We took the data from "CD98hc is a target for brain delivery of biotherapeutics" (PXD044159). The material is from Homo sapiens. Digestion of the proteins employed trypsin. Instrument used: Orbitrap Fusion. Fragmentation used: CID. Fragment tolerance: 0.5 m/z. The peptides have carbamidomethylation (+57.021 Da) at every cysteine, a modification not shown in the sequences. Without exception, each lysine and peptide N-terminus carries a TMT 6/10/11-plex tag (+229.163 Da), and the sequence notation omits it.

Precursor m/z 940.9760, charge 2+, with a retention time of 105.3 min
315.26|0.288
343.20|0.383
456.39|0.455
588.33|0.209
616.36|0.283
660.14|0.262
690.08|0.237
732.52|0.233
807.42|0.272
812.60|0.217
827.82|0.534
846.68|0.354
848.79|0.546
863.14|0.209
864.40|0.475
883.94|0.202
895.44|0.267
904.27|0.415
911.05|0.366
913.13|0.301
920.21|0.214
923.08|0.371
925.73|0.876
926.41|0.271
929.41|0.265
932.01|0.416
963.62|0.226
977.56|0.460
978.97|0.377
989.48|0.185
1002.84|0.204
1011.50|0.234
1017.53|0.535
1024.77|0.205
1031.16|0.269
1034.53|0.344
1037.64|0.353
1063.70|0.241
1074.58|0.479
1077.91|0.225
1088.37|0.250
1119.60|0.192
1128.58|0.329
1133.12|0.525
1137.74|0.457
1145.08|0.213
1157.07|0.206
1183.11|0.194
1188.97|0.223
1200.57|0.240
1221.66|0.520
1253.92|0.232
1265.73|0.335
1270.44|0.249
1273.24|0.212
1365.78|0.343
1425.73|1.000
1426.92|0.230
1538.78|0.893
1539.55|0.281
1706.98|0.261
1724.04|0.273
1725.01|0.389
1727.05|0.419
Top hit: LLCQCLGFGSGHFR, very high, 99%
PTMs: only the fixed ones
Molecular formula: C80[13C]4H130N23[15N]O21S2
Precursor error: -0.7 ppm
Share of listed intensity explained: 40%
Bonds covered: 10 of 13
Taxon: Homo sapiens
Ion assignments:
315.26	a1
343.20	b1
456.39	b2
588.33	a3
616.36	b3
807.42	y7
864.40	y8
932.01	precursor-18^2
977.56	y9
989.48	a6
1017.53	b6
1074.58	b7
1119.60	y10-18
1137.74	y10
1221.66	b8
1265.73	y11
1365.78	b10
1425.73	y12
1426.92	y12 13C
1538.78	y13
1706.98	b13